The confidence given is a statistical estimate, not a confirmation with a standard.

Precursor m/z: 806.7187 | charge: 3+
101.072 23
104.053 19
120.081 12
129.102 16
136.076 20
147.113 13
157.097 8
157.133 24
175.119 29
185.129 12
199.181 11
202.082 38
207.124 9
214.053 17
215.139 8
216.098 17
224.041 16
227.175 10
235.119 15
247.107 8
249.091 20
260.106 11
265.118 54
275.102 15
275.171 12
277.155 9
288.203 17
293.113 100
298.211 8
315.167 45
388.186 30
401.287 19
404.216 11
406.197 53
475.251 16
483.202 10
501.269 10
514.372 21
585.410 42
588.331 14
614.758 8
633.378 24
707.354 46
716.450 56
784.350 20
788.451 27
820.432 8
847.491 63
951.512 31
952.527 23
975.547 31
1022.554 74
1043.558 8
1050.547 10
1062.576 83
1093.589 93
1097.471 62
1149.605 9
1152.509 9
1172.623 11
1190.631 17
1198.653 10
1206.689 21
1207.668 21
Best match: TM(ox)PHPGFPTDMQSQMMALLLR - 0.99
PTMs: oxidation on M2 | Chemical formula: C104H168N28O30S4 | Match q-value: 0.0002 | Species: Bacillus subtilis | Neutral mass: 2417.134 Da
Identified fragments:
101.072 → imm(Q)
104.053 → imm(M)
120.081 → imm(F)
175.119 → y1
249.091 → b2
288.203 → y2
298.211 → internal ALL
401.287 → y3
483.202 → b4
514.372 → y4
585.410 → y5
614.758 → b11(2+)
716.450 → y6
784.350 → b7
847.491 → y7
975.547 → y8
1062.576 → y9
1097.471 → b10
1172.623 → y10-H2O
1190.631 → y10

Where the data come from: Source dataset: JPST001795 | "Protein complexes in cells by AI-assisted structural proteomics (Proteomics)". Sample origin: Bacillus subtilis subsp. subtilis str. 168. The sample: strain: 168. Cleavage enzyme: trypsin. Which instrument? Q Exactive.